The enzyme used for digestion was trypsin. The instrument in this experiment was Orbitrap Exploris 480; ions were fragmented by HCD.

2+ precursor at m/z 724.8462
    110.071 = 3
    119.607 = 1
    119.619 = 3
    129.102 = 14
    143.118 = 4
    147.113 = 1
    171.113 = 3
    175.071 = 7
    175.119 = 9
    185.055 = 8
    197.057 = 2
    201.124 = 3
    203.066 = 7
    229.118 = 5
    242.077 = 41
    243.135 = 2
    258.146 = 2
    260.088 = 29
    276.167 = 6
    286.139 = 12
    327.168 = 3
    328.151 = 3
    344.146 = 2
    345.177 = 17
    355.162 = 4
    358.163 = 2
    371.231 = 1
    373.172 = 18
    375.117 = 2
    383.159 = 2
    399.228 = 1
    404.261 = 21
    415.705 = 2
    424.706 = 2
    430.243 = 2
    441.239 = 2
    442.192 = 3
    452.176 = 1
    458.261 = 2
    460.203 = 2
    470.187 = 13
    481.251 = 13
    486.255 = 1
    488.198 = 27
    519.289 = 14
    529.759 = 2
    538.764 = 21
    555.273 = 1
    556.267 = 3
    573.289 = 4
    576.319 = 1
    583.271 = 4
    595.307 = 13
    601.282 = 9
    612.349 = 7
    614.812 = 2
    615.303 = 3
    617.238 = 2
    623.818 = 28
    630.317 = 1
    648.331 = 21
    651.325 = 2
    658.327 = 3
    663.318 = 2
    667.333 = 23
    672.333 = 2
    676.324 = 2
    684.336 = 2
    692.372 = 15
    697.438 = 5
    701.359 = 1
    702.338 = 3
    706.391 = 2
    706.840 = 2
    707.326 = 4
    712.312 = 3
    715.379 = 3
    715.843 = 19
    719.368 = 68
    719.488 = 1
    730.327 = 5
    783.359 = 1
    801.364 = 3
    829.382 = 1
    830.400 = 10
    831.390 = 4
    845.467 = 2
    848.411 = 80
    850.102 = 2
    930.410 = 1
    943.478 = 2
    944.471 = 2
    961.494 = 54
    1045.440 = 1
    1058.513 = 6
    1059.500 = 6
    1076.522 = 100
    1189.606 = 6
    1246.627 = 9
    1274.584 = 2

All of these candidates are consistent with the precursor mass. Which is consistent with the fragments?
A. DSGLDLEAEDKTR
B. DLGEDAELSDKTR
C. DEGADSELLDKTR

The answer is A. The b and y ion matches total 27 for A, 10 for B and 8 for C.

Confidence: 99%
Peak identities: 143.12 (internal GL-28), 171.11 (internal GL), 175.07 (a2), 175.12 (y1), 185.06 (b2-18), 201.12 (internal LD-28), 203.07 (b2), 229.12 (internal LD), 242.08 (b3-18), 243.14 (internal LE), 258.15 (internal SGL), 260.09 (b3), 276.17 (y2), 286.14 (internal GLD), 345.18 (a4), 355.16 (b4-18), 358.16 (internal DLE), 373.17 (b4), 404.26 (y3), 415.71 (y7-18^2+), 424.71 (y7^2+), 460.20 (a5), 470.19 (b5-18), 481.25 (y8^2+), 488.20 (b5), 519.29 (y4), 529.76 (y9-18^2+), 538.76 (y9^2+), 573.29 (a6), 583.27 (b6-18), 595.31 (y10^2+), 601.28 (b6), 614.81 (y11-18^2+), 615.30 (y11-17^2+), 623.82 (y11^2+), 630.32 (y5-18), 648.33 (y5), 658.33 (y12-18^2+), 667.33 (y12^2+), 701.36 (y6-18), 702.34 (y6-17), 712.31 (b7-18), 715.84 (p-18^2+), 719.37 (y6), 730.33 (b7), 783.36 (b8-18), 801.36 (b8), 830.40 (y7-18), 831.39 (y7-17), 848.41 (y7), 930.41 (b9), 943.48 (y8-18), 944.47 (y8-17), 961.49 (y8), 1045.44 (b10), 1058.51 (y9-18), 1059.50 (y9-17), 1076.52 (y9), 1189.61 (y10), 1246.63 (y11), 1274.58 (b12)